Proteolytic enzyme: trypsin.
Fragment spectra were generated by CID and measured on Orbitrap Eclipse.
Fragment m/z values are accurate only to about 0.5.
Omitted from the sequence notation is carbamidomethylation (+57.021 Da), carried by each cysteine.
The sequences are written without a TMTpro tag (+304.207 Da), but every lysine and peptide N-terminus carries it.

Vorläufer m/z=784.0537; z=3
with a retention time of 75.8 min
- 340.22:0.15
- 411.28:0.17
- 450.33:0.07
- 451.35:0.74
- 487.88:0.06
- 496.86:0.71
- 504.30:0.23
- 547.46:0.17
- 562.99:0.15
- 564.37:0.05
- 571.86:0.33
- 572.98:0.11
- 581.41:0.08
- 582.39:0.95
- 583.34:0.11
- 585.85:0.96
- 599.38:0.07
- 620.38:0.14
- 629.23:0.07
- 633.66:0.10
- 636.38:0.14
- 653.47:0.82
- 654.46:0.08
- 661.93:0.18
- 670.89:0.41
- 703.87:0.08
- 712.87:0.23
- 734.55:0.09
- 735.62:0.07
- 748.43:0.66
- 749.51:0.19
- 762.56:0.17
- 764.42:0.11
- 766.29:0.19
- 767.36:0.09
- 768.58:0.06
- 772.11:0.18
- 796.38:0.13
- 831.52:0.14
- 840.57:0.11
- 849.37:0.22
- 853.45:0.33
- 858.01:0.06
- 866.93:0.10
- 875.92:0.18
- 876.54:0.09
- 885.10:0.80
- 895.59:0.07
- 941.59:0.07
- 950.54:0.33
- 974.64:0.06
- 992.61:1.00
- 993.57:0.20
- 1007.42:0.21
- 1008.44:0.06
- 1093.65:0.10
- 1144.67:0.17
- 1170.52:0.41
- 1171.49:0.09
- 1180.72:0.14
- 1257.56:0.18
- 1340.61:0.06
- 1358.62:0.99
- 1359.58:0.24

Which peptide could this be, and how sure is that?
CGNCGPGYSTPLEAMK (0.99)

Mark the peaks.
| m/z | ion |
|---|---|
| 992.61 | y6 |
| 1358.62 | b10 |
| 585.85 | b8^2+ |
| 582.39 | y2 |
| 653.47 | y3 |
| 885.10 | b14^2+ |
| 451.35 | y1 |
| 496.86 | y6^2+ |
| 1170.52 | b8 |
| 670.89 | b10-H2O^2+ |
| 853.45 | b5 |
| 950.54 | b15^2+ or b6 |
| 1359.58 | b10 13C |
| 504.30 | b2-H2O |
| 849.37 | b13^2+ |
| 1007.42 | b7 |
| 993.57 | y6 13C |
| 1257.56 | b9 |
| 875.92 | b14-H2O^2+ |
| 547.46 | y7^2+ |
| 620.38 | b9-H2O^2+ |
| 636.38 | b3 |
| 1180.72 | y8 |
| 796.38 | b4 |
| 840.57 | b13-H2O^2+ |
| 764.42 | y4-H2O |
| 583.34 | y2 13C |
| 1093.65 | y7 |
| 1171.49 | b8 13C |
| 654.46 | y3 13C |
| 629.23 | b9^2+ |
| 941.59 | b15-H2O^2+ |
| 895.59 | y5 |
| 1008.44 | b7 13C |
| 858.01 | y13^2+ |
| 974.64 | y6-H2O |
| 1340.61 | b10-H2O |
| 564.37 | y2-H2O |

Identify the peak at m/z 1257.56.
m/z 1257.56: b9, the first 9 residues (CGNCGPGYS), charge 1+.

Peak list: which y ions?
y1, y2, y3, y5, y6, y7, y8 and y13.

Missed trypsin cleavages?
Zero missed sites.

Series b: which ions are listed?
b3, b4, b5, b7, b8, b9, b10, b13 and b14.